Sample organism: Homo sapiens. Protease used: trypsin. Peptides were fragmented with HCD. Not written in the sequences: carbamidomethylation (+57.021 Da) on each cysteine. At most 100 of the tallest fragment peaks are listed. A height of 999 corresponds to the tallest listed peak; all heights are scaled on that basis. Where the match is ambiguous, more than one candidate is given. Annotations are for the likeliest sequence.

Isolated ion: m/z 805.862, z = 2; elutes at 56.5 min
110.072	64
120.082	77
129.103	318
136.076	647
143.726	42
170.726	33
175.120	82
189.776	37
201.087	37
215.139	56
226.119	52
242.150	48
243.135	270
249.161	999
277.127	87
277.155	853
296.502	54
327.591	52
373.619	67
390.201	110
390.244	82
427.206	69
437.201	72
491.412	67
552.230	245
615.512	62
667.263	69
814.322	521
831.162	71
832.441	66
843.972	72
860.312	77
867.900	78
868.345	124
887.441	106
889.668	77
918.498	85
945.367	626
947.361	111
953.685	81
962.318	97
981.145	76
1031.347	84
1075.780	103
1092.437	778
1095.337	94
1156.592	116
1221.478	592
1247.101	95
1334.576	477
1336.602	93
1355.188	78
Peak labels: y1 +R 175.120 | y3 +MM 437.201 | y4 +D 552.230 | y5 +D 667.263 | y6 +F 814.322 | y7 +M 945.367 | y8 +F 1092.437 | y9 +E 1221.478 | y10 +L 1334.576 | b2 +LY 277.155 | b3 +L 390.244 | a2 249.161 | int LE-CO 215.139 | int LE 243.135 | F immonium 120.082 | Y immonium 136.076
Call: LYLEFMFDDMMR, high, 99%
Monoisotopic mass: 1609.6979 Da
Intensity explained: 68%
Protein: LIM domain-binding protein 1 (LDB1, Q86U70)
Protein positions: 182-193
Organism: Homo sapiens
Order not shown by the fragments: L1-Y2